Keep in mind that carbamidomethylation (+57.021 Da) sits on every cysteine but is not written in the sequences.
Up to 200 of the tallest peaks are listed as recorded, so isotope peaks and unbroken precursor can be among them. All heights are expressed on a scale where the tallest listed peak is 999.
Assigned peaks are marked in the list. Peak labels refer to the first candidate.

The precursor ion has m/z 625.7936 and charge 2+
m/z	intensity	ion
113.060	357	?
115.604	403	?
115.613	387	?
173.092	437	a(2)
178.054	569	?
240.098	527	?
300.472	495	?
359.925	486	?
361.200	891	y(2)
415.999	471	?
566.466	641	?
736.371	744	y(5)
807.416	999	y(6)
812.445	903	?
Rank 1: AENEAFLDWR 90%
Modifications: none | Formula: C56H79N15O18 | Precursor error: -0.1 ppm | Share of listed intensity explained: 37% | Bond coverage: 3 of 9 | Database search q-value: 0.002 | Organism: Drosophila melanogaster | Residues whose order the peaks leave open: A1-E4, F6-D8, W9-R10

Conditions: This one is from Drosophila melanogaster. Recorded for this sample: strain: S2 cell line; material: cells; extract: anti-HA immunoprecipitate, in-gel digest. Digestion: trypsin. MS instrument: Orbitrap Fusion Lumos. The software merged each recognised isotope cluster into one peak at charge 1.